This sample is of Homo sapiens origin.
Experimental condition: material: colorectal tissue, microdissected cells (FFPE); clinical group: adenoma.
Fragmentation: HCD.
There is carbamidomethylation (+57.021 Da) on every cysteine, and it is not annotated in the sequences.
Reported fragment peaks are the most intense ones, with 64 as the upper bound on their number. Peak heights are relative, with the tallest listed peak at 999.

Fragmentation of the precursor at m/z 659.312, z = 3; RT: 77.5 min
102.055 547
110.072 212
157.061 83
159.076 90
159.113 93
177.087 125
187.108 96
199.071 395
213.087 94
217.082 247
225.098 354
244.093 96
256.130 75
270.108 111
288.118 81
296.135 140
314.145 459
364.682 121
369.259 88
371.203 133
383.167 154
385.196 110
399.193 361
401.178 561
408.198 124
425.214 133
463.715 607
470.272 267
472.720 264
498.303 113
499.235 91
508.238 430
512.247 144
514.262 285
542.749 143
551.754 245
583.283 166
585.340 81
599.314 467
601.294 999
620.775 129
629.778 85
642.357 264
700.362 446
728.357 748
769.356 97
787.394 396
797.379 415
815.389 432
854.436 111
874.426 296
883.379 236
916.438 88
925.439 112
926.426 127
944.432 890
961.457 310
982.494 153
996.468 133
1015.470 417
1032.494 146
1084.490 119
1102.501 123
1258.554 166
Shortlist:
  RVDVEESEASSSVSISHSA 99%
PTMs: none; Molecular formula: C79H130N24O35; Monoisotopic mass: 1974.9130 Da; Intensity explained: 87%; Protein's organism: Homo sapiens; Measured neutral mass: 1974.914 Da
Explained peaks: 102.055 is immonium E; 110.072 is immonium H; 159.076 is y2-H2O; 159.113 is int SV-CO; 177.087 is y2; 187.108 is int SV; 199.071 is int ES-H2O; 217.082 is int ES; 225.098 is int SH; 270.108 is int SEA-H2O; 288.118 is int SEA; 296.135 is y3-H2O; 314.145 is y3; 364.682 is b6 2+; 371.203 is b3; 383.167 is y4-H2O; 385.196 is y8-H2O 2+; 399.193 is b7-H2O 2+; 401.178 is y4; 408.198 is b7 2+; 425.214 is int SISH; 463.715 is b8-H2O 2+; 470.272 is b4; 472.720 is b8 2+; 499.235 is b9-H2O 2+; 508.238 is b9 2+; 514.262 is y5; 542.749 is b10-H2O 2+; 551.754 is b10 2+; 583.283 is y6-H2O; 599.314 is b5; 601.294 is y6; 629.778 is b12-H2O 2+; 700.362 is y7; 728.357 is b6; 787.394 is y8; 797.379 is b7-H2O; 815.389 is b7; 874.426 is y9; 916.438 is a8; 926.426 is b8-H2O; 944.432 is b8; 961.457 is y10; 1015.470 is b9; 1032.494 is y11; 1084.490 is b10-H2O; 1102.501 is b10; 1258.554 is b12-H2O
Another precursor seems to contribute: RVIESGPDQLNDNEYTK, 3+, precursor 659.99. Ions: 369.259 is b3; 498.303 is b4; 642.357 is b6; 854.436 is b8; 883.379 is y7; 982.494 is b9; 996.468 is y8